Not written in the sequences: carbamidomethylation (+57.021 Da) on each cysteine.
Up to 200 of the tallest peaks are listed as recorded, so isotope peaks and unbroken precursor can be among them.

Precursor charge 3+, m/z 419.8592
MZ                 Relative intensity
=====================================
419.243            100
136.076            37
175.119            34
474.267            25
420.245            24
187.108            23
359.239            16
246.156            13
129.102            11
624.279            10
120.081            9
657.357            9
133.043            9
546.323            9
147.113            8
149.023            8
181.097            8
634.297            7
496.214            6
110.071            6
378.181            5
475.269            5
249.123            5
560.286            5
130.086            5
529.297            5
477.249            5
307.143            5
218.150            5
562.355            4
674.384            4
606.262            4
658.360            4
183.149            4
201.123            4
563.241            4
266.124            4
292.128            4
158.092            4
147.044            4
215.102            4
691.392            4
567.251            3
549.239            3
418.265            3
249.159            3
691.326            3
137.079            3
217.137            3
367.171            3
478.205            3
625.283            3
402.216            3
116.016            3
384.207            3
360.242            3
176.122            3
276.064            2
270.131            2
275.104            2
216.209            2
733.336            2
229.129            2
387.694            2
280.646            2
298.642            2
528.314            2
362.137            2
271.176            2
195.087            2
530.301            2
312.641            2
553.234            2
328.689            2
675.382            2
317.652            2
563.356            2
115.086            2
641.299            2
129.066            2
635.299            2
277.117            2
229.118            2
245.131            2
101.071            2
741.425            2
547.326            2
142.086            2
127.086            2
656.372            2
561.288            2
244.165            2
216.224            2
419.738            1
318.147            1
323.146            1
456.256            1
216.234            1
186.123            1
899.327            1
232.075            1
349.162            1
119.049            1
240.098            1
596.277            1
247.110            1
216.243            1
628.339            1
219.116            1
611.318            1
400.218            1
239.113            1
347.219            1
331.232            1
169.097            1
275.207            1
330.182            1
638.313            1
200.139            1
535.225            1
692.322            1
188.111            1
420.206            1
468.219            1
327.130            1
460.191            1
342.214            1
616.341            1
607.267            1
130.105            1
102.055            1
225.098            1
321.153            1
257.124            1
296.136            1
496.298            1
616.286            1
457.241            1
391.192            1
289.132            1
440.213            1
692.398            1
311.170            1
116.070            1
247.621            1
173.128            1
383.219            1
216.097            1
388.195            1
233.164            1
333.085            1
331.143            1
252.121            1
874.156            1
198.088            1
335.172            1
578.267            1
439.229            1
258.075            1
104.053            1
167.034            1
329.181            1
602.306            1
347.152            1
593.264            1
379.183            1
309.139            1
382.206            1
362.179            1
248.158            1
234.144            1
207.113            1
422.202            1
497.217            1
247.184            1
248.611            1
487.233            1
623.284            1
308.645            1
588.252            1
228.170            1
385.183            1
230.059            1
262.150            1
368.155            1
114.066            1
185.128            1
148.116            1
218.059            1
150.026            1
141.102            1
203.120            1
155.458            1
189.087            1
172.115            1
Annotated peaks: 175.119 -> y1; 246.156 -> y2; 359.239 -> y3; 474.267 -> y4; 634.297 -> y5; 317.652 -> y5++; 129.066 -> b2; 266.124 -> b3; 367.171 -> b4; 496.214 -> b5; 248.611 -> b5++; 567.251 -> b6; 312.641 -> b7++; 899.327 -> b9; 158.092 -> y1-NH3; 229.129 -> y2-NH3; 342.214 -> y3-NH3; 456.256 -> y4-H2O; 457.241 -> y4-NH3; 616.286 -> y5-H2O; 308.645 -> y5-H2O++; 309.139 -> y5-NH3++; 349.162 -> b4-H2O; 478.205 -> b5-H2O; 549.239 -> b6-H2O; 606.262 -> b7-H2O; 101.071 -> a2; 468.219 -> a5; 296.136 -> internal-GHT; 333.085 -> internal-GCD; 368.155 -> internal-HTE; 102.055 -> E immonium; 110.071 -> H immonium; 133.043 -> C(cam) immonium; 176.122 -> y1 iso1; 360.242 -> y3 iso1; 475.269 -> y4 iso1; 497.217 -> b5 iso1; 607.267 -> b7-H2O iso1; 635.299 -> y5 iso1
Interpretation: AGHTEAGCDLAR (prob. 0.99)
Formula: C49H80N18O19S
Precursor error: -0.8 ppm
Share of listed intensity explained: 26%
Cleavages seen: 10 of 11
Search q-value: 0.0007
Observed mass: 1256.556 Da
Order not shown by the fragments: A1-G2

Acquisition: Recorded for this sample: organism: microbial mat metagenome (Epsilon- and Gammaproteobacteria); material: filamentous microbial biofilm; setting: shallow-water marine gas vent, about 3 m depth; extract: total protein, Laemmli buffer and urea, in-gel trypsin digest; method: label-free nanoLC-MS/MS, C18, Q Exactive HF, data-dependent acquisition. Protein digestion was performed with trypsin.